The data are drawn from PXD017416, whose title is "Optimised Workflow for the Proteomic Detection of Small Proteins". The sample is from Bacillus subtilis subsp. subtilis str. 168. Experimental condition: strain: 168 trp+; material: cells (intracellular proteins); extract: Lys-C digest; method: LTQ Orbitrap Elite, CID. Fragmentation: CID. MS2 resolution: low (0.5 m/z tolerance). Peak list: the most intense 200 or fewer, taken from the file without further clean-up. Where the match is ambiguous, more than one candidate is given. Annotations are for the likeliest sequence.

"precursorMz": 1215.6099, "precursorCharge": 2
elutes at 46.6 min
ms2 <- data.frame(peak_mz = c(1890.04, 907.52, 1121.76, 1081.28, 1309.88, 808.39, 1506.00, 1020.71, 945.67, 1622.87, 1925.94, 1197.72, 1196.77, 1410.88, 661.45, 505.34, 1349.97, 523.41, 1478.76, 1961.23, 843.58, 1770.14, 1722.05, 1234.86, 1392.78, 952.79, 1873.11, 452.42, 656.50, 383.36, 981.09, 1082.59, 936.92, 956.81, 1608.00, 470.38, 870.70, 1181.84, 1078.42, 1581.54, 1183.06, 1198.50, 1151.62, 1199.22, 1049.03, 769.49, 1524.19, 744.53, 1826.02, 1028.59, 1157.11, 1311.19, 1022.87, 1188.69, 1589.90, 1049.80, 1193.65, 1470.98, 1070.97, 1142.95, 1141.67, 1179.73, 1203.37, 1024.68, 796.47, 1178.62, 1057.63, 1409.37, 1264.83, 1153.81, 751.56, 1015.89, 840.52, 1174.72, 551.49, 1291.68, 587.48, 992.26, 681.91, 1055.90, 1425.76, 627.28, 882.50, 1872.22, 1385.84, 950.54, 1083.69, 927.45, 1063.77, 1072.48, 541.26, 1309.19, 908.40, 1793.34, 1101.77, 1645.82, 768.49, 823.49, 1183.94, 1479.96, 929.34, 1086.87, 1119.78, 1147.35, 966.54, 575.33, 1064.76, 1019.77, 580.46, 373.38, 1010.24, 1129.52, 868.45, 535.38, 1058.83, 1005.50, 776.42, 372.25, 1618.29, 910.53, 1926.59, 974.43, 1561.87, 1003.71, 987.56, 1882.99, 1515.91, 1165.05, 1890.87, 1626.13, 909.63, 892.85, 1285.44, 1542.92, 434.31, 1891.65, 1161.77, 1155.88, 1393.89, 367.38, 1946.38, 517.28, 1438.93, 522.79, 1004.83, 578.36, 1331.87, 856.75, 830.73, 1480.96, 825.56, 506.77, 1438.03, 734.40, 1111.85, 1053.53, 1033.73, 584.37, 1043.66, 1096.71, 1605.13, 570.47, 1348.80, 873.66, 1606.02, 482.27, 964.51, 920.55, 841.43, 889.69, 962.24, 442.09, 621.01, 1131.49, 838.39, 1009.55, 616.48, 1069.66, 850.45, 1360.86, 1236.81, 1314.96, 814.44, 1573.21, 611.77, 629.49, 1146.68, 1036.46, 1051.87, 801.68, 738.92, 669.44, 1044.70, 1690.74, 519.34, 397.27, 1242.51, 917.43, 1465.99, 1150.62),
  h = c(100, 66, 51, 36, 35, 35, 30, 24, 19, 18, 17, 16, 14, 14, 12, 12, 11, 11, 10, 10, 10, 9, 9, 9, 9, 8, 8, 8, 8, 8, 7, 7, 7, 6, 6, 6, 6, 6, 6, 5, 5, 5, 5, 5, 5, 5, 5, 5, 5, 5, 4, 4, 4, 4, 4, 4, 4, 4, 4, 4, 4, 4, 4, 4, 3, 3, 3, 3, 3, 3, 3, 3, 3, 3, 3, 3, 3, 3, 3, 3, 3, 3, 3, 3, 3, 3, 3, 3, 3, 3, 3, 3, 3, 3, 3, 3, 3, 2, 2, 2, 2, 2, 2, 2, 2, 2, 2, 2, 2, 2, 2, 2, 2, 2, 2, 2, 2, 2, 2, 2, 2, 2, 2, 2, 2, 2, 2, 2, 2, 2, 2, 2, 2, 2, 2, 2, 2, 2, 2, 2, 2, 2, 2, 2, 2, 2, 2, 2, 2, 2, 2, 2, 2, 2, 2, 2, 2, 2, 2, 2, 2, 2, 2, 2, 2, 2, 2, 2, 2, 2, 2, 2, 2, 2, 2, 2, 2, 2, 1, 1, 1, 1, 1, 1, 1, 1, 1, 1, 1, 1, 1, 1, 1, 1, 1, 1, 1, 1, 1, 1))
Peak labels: y17 1890.04, y8 907.52, y10 1121.76, y20++ 1081.28, b12 1309.88, y7 808.39, b14-H2O 1506.00, y9 1020.71, y17++ 945.67, b15 1622.87, b18 1925.94, b11 1196.77, b13 1410.88, y6 661.45, y4 505.34, y12 1349.97, b5-H2O 523.41, y13 1478.76, y18 1961.23, b16 1770.14, y15 1722.05, y11 1234.86, b13-H2O 1392.78, b9 952.79, y17-NH3 1873.11, b4-H2O 452.42, b3 383.36, y14 1608.00, b4 470.38, y14-H2O 1589.90, b11-NH3 1179.73, y5-NH3 587.48, b10-H2O 1063.77, y8 13C 908.40, b8 823.49, y13 13C 1479.96, y3-H2O 373.38, y9-NH3 1003.71, y17 13C 1890.87
Proposed peptides:
#1 [Carbamidomethyl]-VIISAPANEEDITIVM[Oxidation]GVNEDK 75%
Measured neutral mass: 2429.205 Da